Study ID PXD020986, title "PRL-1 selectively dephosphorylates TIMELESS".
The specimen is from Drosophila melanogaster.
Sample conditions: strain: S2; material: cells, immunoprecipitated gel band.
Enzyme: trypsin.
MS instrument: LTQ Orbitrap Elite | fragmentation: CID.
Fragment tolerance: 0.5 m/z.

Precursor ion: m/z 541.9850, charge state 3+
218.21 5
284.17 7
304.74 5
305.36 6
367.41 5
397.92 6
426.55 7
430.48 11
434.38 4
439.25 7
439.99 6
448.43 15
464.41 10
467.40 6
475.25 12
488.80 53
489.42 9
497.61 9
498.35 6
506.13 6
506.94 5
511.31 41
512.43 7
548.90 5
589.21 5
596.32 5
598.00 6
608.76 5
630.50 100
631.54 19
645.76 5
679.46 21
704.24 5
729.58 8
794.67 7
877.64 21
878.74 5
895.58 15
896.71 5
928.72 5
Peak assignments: 630.50 y6 | 488.80 b9-H2O++ | 511.31 b4 | 679.46 b6 | 877.64 b8-H2O | 631.54 y6 M+1 | 895.58 b8 | 448.43 b8++ | 430.48 y4 | 464.41 y9-H2O++ | 497.61 b9++ | 729.58 y7 | 512.43 b4 M+1 | 598.00 b11++ | 397.92 b7++ | 218.21 y2 | 704.24 b13++ | 878.74 b8-H2O M+1 | 896.71 b8 M+1 | 304.74 b5++
Putative peptide: HIIFPADTVVTIVAK
P(correct): 0.99
Runners-up: none close
Modifications: none; Molecular formula: C77H126N18O20; Calculated mass: 1622.9396 Da; Error: -3.9 ppm; Intensity explained: 75%; Protein match: Ataxin-2 homolog (Atx2, Q8SWR8); Location: 118-132; Order not fixed by the main ion series: H1-F4, V10-T11, I12-V13, A14-K15